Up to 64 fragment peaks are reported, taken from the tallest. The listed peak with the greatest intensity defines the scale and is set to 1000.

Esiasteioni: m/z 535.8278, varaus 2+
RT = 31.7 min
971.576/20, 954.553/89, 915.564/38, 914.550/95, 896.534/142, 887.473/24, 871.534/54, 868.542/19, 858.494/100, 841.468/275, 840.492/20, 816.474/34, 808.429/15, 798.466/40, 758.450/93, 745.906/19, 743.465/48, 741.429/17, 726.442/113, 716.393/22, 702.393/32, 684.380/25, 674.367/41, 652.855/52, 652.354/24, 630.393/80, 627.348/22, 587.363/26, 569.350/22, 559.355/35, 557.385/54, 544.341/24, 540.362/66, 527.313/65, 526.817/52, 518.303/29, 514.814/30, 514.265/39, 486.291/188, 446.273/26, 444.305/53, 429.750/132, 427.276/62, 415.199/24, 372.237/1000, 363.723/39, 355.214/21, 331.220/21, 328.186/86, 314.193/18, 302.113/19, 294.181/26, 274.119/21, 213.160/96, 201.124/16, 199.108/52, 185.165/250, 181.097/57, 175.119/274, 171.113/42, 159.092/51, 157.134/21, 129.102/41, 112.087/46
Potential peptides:
  VLDWILRR (near certain)
Modifications: none
Formula: C50H83N15O11
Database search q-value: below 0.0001
Protein match: Phosphoenolpyruvate carboxykinase [GTP] (pckG, B2URF0)
Location: 523-530
Species: Akkermansia muciniphila
Stretches of unproven order: none
Assigned peaks:
ion	m/z
y5²⁺	372.237
y6-NH3	841.468
y1	175.119
a2	185.165
y7²⁺	486.291
b7	896.534
y6²⁺	429.750
y5-NH3	726.442
y6	858.494
b2	213.160
y7-NH3	954.553
b3	328.186
y4-NH3	540.362
p-NH3²⁺	527.313
y3-NH3	427.276
y4	557.385
y3	444.305
p-H2O²⁺	526.817
immonium W	159.092
y5	743.465
immonium R-NH3	112.087
b4	514.265
y5-NH3²⁺	363.723
LDW internal	415.199
b5	627.348
DW-CO internal	274.119
y2	331.220
y7	971.576
a7	868.542
DW internal	302.113
y2-NH3	314.193

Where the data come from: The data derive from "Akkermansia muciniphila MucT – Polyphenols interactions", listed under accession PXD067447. In terms of species, the sample is from Akkermansia muciniphila ATCC BAA-835. Recorded for this sample: strain: MucT (ATCC BAA-835); material: cells; medium: basal medium; treatment: vehicle control; time: 21 h. Proteolysis: trypsin. The mass spectrometer used was Orbitrap Exploris 480, with HCD as the fragmentation method.